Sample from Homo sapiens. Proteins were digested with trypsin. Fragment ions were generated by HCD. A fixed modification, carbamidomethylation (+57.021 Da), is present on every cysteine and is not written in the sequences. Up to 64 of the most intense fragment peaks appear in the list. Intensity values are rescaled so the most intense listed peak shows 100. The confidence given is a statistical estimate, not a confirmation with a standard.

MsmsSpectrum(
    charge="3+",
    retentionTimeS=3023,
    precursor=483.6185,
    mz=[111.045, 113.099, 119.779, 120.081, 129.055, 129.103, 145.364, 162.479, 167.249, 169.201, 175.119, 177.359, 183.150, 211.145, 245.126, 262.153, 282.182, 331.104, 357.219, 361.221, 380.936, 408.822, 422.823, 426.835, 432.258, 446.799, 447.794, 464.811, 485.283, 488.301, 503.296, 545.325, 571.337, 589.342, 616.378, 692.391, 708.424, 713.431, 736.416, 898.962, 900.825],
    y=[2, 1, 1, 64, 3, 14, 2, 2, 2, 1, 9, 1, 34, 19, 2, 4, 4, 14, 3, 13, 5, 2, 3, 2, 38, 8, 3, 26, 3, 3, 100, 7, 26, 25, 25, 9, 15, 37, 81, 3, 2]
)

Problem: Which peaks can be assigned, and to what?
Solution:
175.119  y1
262.153  y2
361.221  y3
432.258  y4
503.296  y5
616.378  y6
713.431  y7
357.219  y7++
488.301  b4
589.342  b5
736.416  b6
245.126  y2-NH3
485.283  y5-H2O
571.337  b5-H2O
708.424  a6
183.150  int PL-CO
211.145  int PL
282.182  int PLA
120.081  immonium F

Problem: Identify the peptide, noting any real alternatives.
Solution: {"RFLATFPLAAVSR": "99%"}